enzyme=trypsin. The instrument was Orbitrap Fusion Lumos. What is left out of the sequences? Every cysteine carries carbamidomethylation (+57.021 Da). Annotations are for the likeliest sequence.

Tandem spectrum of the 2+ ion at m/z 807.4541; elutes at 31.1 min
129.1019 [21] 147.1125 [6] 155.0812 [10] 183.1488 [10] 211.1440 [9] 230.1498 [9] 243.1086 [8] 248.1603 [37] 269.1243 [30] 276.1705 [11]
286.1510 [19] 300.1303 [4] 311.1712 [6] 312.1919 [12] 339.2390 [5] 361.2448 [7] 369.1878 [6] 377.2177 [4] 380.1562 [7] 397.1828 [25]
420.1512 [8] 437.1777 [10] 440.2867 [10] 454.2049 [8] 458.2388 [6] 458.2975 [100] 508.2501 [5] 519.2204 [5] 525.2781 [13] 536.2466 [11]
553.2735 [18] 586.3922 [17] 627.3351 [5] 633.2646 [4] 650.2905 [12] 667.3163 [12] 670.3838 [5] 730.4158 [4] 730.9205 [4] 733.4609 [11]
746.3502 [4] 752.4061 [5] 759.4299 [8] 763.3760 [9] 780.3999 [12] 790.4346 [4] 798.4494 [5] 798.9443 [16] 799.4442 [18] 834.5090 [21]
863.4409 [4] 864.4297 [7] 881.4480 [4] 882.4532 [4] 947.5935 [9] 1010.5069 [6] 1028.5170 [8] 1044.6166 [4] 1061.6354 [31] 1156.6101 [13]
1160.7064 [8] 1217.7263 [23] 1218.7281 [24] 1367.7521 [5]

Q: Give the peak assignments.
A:
147.1125: y1
248.1603: y2
361.2448: y3
458.2975: y4
586.3922: y5
733.4609: y6
834.5090: y7
947.5935: y8
1061.6354: y9
1160.7064: y10
1217.7263: y11
730.4158: y13²⁺
155.0812: b2
269.1243: b3
397.1828: b4
454.2049: b5
553.2735: b6
667.3163: b7
780.3999: b8
881.4480: b9
1028.5170: b10
1156.6101: b11
627.3351: b12²⁺
129.1019: y1-H2O
230.1498: y2-H2O
440.2867: y4-H2O
1044.6166: y9-NH3
380.1562: b4-NH3
437.1777: b5-NH3
536.2466: b6-NH3
650.2905: b7-NH3
763.3760: b8-NH3
863.4409: b9-H2O
1010.5069: b10-H2O
369.1878: a4
525.2781: a6
752.4061: a8
798.4494: precursor-H2O²⁺
798.9443: precursor-NH3²⁺
183.1488: int(PI-CO)
211.1440: int(PI)
243.1086: int(NQ)
276.1705: int(FK)
300.1303: int(GNQ)
312.1919: int(PIT)
339.2390: int(KPI)
377.2177: int(TFK)
730.9205: y13²⁺ iso1
799.4442: precursor-NH3²⁺ iso1
882.4532: b9 iso1
1218.7281: y11 iso1

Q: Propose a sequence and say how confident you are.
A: PGNQGVNLTFKPITK
Estimated probability: 99%